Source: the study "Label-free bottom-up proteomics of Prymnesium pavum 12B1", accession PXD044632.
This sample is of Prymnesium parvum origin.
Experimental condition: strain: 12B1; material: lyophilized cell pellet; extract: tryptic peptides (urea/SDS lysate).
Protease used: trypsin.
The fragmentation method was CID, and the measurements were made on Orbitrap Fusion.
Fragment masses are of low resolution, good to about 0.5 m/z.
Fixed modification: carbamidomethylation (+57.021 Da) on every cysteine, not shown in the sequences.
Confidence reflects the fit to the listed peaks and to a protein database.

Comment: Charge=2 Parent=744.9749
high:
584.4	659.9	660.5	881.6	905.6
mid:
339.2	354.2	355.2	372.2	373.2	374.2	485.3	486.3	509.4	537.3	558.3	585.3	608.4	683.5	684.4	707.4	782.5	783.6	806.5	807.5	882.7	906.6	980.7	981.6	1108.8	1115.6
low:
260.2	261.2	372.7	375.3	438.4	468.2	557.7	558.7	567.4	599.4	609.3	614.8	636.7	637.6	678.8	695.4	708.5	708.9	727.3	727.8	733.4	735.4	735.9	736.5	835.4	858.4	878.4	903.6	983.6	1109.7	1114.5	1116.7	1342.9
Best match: VAPLQVVVVPINLK
Reliability: 99%
Alternatives: -
Molecular formula: C71H125N17O17 | Mass error: -5.8 ppm | Backbone bonds with an ion: 11 of 13 | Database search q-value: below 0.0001 | Neutral mass: 1487.935 Da
What each peak is: 260.2 is y2, 509.4 is b5, 567.4 is y5-NH3, 584.4 is y5, 585.3 is y5 13C, 608.4 is b6, 609.3 is b6 13C, 659.9 is y12(2+), 683.5 is y6, 684.4 is y6 13C, 695.4 is y13(2+), 707.4 is b7, 708.5 is b7 13C, 735.9 is precursor-H2O(2+), 782.5 is y7, 783.6 is y7 13C, 806.5 is b8, 807.5 is b8 13C, 881.6 is y8, 882.7 is y8 13C, 905.6 is b9, 906.6 is b9 13C, 980.7 is y9, 981.6 is y9 13C, 1108.8 is y10, 1109.7 is y10 13C, 1115.6 is b11, 1116.7 is b11 13C, 1342.9 is b13